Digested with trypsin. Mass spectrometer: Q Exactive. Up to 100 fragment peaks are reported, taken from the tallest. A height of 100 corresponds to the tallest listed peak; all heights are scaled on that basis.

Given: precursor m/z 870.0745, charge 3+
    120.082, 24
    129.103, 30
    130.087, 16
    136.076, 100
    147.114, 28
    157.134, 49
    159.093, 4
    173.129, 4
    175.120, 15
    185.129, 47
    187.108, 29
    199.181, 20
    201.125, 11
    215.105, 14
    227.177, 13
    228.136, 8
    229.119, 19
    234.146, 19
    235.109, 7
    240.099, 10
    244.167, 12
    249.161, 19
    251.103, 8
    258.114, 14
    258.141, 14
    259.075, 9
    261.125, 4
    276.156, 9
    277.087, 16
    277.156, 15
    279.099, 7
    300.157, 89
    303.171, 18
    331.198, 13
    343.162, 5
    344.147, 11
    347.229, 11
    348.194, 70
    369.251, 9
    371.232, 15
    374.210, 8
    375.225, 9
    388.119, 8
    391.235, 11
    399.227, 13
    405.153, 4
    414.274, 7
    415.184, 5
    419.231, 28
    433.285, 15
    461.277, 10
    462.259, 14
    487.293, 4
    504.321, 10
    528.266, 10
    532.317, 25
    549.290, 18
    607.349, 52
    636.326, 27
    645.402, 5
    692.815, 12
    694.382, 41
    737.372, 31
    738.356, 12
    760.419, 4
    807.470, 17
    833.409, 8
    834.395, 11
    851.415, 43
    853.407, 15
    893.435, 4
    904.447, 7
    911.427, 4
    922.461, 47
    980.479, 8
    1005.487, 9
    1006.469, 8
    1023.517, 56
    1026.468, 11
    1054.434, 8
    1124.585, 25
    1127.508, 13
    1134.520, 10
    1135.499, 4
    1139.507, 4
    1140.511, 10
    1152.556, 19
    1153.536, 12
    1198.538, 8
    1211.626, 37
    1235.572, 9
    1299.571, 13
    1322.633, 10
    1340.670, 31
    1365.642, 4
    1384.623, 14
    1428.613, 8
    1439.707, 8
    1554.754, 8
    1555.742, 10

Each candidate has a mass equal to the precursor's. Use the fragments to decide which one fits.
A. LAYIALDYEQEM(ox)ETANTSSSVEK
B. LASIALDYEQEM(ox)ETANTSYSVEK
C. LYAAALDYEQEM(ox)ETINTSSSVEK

Option A, LAYIALDYEQEM(ox)ETANTSSSVEK. The matched b and y ions number 18 for A, 5 for B and 11 for C.

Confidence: firm
Fragment ions: 129.103: y1-H2O | 130.087: y1-NH3 | 136.076: immonium Y | 147.114: y1 | 157.134: a2 | 185.129: b2 | 258.141: y2-H2O | 276.156: y2 | 300.157: ALD internal | 348.194: b3 | 375.225: y3 | 419.231: AYIA internal | 433.285: a4 | 461.277: b4 | 462.259: y4 | 504.321: a5 | 532.317: b5 | 549.290: y5 | 636.326: y6 | 645.402: b6 | 737.372: y7 | 760.419: b7 | 833.409: y8-H2O | 834.395: y8-NH3 | 851.415: y8 | 904.447: y9-H2O | 922.461: y9 | 1005.487: y10-H2O | 1006.469: y10-NH3 | 1023.517: y10 | 1134.520: y11-H2O | 1135.499: y11-NH3 | 1152.556: y11 | 1299.571: y12 | 1428.613: y13